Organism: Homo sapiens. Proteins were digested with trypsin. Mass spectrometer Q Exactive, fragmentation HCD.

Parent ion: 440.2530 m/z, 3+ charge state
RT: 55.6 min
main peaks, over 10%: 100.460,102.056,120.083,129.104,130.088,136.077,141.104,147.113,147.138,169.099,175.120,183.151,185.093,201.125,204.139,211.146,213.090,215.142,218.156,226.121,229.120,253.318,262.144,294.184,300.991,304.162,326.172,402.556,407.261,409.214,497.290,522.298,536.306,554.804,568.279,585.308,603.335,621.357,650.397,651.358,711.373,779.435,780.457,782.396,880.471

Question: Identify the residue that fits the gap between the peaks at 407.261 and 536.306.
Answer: Measured gap 129.045 versus residue mass 129.043: a match to glutamate (E).

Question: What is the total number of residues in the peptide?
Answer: It has 11 residues.

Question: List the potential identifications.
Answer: LPDITKDELFK (0.99)

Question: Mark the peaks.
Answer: 102.056 [imm. E] | 120.083 [imm. F] | 129.104 [y1-H2O] | 130.088 [y1-NH3] | 147.113 [y1] | 183.151 [a2] | 185.093 [int. PD-CO] | 201.125 [int. DI-CO] | 204.139 [y3++] | 211.146 [b2] | 213.090 [int. PD] | 215.142 [int. IT] | 229.120 [int. DI] | 294.184 [y2] | 326.172 [b3] | 402.556 [y10+++] | 407.261 [y3] | 497.290 [y8++] | 522.298 [b5-H2O] | 536.306 [y4] | 554.804 [y9++] | 603.335 [y10++] | 650.397 [b6-H2O] | 651.358 [b6-NH3] | 779.435 [y6] | 880.471 [y7]